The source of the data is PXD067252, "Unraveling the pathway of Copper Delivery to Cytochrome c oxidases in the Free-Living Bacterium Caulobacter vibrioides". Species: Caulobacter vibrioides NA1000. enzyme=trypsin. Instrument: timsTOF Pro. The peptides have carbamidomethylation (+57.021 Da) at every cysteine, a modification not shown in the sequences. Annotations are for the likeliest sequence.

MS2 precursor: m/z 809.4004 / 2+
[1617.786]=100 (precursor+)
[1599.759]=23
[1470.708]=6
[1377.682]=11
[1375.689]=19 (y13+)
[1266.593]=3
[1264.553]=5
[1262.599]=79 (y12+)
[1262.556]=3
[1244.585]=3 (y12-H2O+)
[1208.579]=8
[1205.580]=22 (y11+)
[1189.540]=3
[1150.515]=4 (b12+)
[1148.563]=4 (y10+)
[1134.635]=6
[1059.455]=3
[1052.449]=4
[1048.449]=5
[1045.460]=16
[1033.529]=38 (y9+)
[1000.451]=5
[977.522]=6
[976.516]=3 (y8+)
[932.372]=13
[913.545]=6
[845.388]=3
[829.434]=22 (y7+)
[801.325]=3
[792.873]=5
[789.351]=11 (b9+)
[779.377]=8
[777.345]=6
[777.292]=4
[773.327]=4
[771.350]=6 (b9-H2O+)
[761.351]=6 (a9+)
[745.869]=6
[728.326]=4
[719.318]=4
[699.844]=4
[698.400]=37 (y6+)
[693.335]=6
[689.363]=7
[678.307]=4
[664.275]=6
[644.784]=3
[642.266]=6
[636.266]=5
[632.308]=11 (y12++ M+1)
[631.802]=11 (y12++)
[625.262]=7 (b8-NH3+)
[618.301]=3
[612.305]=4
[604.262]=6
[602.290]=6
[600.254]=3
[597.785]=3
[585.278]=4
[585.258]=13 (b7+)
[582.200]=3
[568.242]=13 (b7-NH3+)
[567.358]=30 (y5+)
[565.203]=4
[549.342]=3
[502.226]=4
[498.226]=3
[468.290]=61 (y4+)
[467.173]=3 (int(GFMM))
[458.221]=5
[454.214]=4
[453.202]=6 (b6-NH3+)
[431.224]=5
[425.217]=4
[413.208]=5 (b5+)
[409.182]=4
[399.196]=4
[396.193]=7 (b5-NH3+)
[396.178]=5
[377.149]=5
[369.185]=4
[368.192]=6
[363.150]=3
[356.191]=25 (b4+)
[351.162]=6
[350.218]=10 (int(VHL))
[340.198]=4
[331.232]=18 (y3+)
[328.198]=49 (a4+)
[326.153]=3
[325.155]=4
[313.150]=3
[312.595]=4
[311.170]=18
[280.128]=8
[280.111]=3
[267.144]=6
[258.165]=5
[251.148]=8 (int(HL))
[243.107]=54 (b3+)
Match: AGNIGGDGFMMVHLAK
Chance of being right: 99%
Modifications: none
Elemental formula: C70H112N20O20S2
Explained intensity: 65%
Bond coverage: 11 of 15
Protein's organism: Caulobacter vibrioides
Precursor neutral mass: 1616.786 Da
Residues the ladder does not order: A1-N3, L14-K16